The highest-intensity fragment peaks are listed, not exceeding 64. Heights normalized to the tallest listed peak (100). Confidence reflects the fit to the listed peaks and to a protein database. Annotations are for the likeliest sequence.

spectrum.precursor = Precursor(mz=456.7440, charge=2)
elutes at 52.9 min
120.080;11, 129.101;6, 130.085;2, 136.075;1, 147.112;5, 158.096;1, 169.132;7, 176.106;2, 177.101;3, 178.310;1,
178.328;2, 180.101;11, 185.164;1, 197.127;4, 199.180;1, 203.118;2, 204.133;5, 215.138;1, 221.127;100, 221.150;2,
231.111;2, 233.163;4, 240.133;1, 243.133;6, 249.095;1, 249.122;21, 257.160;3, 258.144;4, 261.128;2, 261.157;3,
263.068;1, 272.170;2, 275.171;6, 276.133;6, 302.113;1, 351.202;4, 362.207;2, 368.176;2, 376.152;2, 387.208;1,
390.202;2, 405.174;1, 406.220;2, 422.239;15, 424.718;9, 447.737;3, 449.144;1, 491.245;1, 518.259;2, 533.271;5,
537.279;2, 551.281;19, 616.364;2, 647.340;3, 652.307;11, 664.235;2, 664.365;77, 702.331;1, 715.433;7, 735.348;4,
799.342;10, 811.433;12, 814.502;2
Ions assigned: 147.11 (y1), 275.17 (y2), 422.24 (y3), 551.28 (y4), 664.37 (y5), 811.43 (y6), 406.22 (y6²⁺), 249.12 (b2), 362.21 (b3), 491.25 (b4), 129.10 (y1-H2O), 130.09 (y1-NH3), 257.16 (y2-H2O), 258.14 (y2-NH3), 533.27 (y4-H2O), 647.34 (y5-NH3), 231.11 (b2-H2O), 221.13 (a2), 447.74 (precursor-H2O²⁺), 215.14 (LE-CO internal), 233.16 (FL-CO internal), 243.13 (LE internal), 261.16 (FL internal), 276.13 (FQ internal), 390.20 (FLE internal), 405.17 (EFQ internal), 518.26 (LEFQ internal), 120.08 (F immonium)
Interpretation: TFLEFQK [99%]
Modified residues: none
Molecular formula: C44H65N9O12
Explained intensity: 75%
Bond coverage: 6 of 6
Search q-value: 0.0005
Precursor neutral mass: 911.473 Da
Apparently also in the isolation window: LM(+15.99)DWFGK [z=2] - 204.13 (y2), 261.13 (b2), 351.20 (y3), 376.15 (b3), 537.28 (y4), 652.31 (y5), 799.34 (y6)

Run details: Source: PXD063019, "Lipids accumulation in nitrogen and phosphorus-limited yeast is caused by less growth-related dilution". Species in the dataset: Yarrowia lipolytica and Rhodotorula toruloides. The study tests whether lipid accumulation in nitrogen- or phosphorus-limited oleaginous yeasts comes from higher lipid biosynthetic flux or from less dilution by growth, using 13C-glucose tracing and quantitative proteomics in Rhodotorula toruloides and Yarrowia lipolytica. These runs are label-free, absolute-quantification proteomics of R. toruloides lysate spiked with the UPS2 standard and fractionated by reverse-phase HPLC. Conditions of this sample: strain: IFO0880; material: cells; method: label-free data-dependent acquisition, Orbitrap Fusion Lumos. Peptides were produced with trypsin as the protease. Fragment ions were generated by HCD.